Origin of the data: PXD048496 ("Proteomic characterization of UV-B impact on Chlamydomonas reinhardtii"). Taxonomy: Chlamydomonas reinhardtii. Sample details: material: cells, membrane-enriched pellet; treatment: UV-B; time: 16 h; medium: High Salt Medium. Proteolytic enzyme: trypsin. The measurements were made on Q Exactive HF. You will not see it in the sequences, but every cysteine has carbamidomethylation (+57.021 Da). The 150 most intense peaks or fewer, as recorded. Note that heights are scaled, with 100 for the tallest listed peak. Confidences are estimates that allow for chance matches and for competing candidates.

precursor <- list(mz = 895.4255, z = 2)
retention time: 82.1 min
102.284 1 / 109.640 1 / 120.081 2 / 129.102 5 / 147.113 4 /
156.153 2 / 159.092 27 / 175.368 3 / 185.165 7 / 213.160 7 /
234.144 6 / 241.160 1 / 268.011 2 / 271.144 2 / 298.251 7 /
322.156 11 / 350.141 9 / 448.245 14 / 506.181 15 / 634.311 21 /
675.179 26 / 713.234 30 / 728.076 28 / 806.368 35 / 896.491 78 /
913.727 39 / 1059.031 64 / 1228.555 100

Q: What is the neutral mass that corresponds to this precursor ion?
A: Using (m/z − 1.00728) × 2, the mass is 1788.836 Da.

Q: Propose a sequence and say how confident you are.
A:
- VLWYSSTFGDWDVSK 99%

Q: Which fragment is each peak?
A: 147.113 is y1 | 234.144 is y2 | 448.245 is y4 | 634.311 is y5 | 806.368 is y7 | 1228.555 is y11 | 213.160 is b2 | 129.102 is y1-H2O | 185.165 is a2 | 120.081 is immonium F | 159.092 is immonium W

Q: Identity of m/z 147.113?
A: The signal at m/z 147.113 corresponds to y1, namely the last residue (K), charge 1+.

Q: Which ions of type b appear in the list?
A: b2.

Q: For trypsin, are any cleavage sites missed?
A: None present.